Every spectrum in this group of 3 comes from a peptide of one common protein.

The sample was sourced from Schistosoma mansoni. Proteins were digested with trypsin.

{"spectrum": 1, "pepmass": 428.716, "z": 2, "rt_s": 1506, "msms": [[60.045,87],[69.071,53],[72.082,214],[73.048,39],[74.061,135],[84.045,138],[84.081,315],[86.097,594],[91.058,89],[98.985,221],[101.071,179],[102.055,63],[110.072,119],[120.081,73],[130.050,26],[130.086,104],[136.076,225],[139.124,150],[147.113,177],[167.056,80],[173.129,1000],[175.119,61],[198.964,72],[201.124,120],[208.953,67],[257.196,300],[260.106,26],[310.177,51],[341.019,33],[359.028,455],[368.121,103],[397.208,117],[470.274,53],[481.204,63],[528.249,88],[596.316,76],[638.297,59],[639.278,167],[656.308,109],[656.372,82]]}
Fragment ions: immonium S 60.05; immonium V 72.08; a1 74.06; immonium Q-NH3 84.05; immonium K-NH3 84.08; immonium Q 101.07; y1-NH3 130.09; immonium Y 136.08; y1 147.11; a2 173.13; b2 201.12; internal-QM 260.11; y2 310.18; y3 397.21; y4 528.25; y5-H2O 638.30; y5-NH3 639.28; y5 656.31
Proposed sequence: TVQMSYK [99%]

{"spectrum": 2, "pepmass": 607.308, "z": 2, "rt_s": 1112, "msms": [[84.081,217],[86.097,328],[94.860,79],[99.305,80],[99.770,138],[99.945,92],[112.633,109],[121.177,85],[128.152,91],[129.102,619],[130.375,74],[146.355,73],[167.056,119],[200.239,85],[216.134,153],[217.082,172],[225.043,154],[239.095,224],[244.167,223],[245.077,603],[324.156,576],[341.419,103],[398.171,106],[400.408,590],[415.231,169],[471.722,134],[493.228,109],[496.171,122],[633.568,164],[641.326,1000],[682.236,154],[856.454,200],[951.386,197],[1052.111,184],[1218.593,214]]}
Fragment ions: immonium K-NH3 84.08; immonium L/I 86.10; y1-H2O 129.10; a2 217.08; y2 244.17; b2 245.08; internal-PEGN 398.17; y4 415.23; y6 641.33; y8 856.45
Proposed sequence: DELSKPEGNPK [99%]

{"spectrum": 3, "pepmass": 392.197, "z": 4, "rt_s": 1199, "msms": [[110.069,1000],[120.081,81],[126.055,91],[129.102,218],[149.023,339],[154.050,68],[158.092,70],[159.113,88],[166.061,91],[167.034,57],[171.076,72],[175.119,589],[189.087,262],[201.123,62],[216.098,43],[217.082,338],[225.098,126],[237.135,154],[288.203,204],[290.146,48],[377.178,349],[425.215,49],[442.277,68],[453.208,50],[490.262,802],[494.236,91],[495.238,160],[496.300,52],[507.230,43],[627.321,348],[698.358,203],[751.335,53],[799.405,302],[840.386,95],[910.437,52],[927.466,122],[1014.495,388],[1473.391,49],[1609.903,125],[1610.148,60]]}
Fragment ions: immonium H 110.07; y1-NH3 158.09; a2 159.11; y1 175.12; internal-SE-CO 189.09; internal-LS 201.12; internal-SQ 216.10; internal-SE 217.08; internal-HS 225.10; internal-VH 237.14; y2 290.15; y3 377.18; internal-SEVH 453.21; y4 490.26; y5 627.32; y6 698.36; y7 799.41; y8-NH3 910.44; y8 927.47; y9 1014.50
Proposed sequence: VSEVHSQTAHLSDR [99%]

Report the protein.
Putative ribonucleic acid binding protein S1 (G4VJB4).

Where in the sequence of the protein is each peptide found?
TVQMSYK (127-133), DELSKPEGNPK (152-162), VSEVHSQTAHLSDR (310-323).

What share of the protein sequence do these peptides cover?
Coverage = 32/527 residues = 6%.